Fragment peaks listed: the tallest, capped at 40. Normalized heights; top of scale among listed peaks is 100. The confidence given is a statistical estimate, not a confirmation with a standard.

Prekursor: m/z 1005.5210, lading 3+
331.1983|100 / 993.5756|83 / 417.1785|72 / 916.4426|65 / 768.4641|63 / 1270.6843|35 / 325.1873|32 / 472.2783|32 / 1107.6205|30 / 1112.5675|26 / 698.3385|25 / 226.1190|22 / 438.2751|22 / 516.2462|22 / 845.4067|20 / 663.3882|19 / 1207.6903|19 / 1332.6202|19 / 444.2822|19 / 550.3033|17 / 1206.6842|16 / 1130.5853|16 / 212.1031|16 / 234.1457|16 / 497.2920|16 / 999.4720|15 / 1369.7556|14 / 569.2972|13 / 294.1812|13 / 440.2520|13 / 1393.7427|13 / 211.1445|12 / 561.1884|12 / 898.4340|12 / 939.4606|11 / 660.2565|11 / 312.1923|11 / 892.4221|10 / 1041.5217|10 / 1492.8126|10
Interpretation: TIPLTQEEFAPFGDVVYNPQPNLLPSK
Assignment confidence: 0.90
Mods: none; Theoretical neutral mass: 3013.5437 Da; Backbone bonds with an ion: 10 of 26; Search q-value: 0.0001; Protein match: Cytochrome b561 domain-containing protein (FUG_LOCUS35118, A0A4E9D2Q4); Species: Gibberella zeae; Order taken from the database: T1-P3, L4-A10, P11-V15, P19-Q20, P21-L23, S26-K27
Peak identities: 211.1445 int. IP | 212.1031 int. NP | 226.1190 int. PQ | 234.1457 y2+ | 294.1812 b3-H2O+ | 312.1923 b3+ | 325.1873 int. PNL | 331.1983 y3+ | 417.1785 int. PFGD | 438.2751 int. PNLL | 440.2520 y8-NH3++ | 444.2822 y4+ | 497.2920 y9++ | 516.2462 int. PFGDV | 550.3033 int. PQPNL | 569.2972 int. PLTQE | 663.3882 int. PQPNLL | 698.3385 int. PLTQEE | 768.4641 y7+ | 993.5756 y9+ | 1041.5217 b9-H2O+ | 1107.6205 y10+ | 1112.5675 b10-H2O+ | 1130.5853 b10+ | 1270.6843 y11+ | 1369.7556 y12+

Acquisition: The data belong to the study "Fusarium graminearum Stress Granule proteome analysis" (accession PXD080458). Source species: Fusarium graminearum. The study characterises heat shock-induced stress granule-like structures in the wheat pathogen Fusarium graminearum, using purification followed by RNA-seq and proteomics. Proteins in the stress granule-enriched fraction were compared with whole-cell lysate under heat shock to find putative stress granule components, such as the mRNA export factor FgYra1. Sample details: extract: stress granule-enriched fraction. Proteolysis: trypsin. Instrument for these spectra: Q Exactive.